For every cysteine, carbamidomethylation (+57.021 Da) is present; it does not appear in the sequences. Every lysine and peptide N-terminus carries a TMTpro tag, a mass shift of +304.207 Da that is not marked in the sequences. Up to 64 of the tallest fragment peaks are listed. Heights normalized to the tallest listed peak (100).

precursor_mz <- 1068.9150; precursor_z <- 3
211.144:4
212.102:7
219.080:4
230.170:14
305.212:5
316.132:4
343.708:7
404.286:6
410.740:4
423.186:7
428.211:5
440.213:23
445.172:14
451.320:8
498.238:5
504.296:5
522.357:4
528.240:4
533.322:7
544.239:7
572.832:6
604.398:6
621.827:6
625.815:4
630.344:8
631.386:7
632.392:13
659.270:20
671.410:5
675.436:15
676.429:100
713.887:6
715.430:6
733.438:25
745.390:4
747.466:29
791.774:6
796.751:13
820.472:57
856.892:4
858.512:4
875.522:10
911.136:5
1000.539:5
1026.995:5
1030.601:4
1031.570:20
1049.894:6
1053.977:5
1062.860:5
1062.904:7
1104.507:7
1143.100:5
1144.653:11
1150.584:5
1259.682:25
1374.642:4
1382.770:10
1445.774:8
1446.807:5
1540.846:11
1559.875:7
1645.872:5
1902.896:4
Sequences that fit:
1) VEVTSPNLDVSLPSMEVDIQAPGAK	0.99
Molecular formula: C128[13C]14H236N30[15N]4O46S; Mass error: -0.4 ppm; Share of listed intensity explained: 68%; Bonds covered: 14 of 24; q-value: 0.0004; From protein: Protein AHNAK2 (AHNAK2, Q8IVF2); Residues: 4415-4439; Taxon: Homo sapiens; Precursor neutral mass: 3203.723 Da; Order not shown by the fragments: P6-N7, V10-S11, L12-I19, P22-G23
Annotation: internal-LP = 211.144, internal-PN = 212.102, internal-SM = 219.080, tag ion = 305.212, internal-PSM = 316.132, b1 = 404.286, internal-DIQA = 428.211, internal-PNLD = 440.213, internal-PSME = 445.172, y1 = 451.320, y2 = 522.357, b2 = 533.322, internal-PSMEV = 544.239, a3 = 604.398, b3 = 632.392, internal-PSMEVD = 659.270, y4 = 676.429, b4-18 = 715.430, b4 = 733.438, y5 = 747.466, b5 = 820.472, y6-17 = 858.512, y6 = 875.522, b7 = 1031.570, parent-18(3+) = 1062.904, b8 = 1144.653, b9 = 1259.682, b11 = 1445.774, b12-18 = 1540.846

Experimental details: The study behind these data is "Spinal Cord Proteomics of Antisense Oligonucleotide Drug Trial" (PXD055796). Source organism: Homo sapiens. The proteins had been digested by trypsin. MS instrument: Orbitrap Astral | fragmentation: HCD.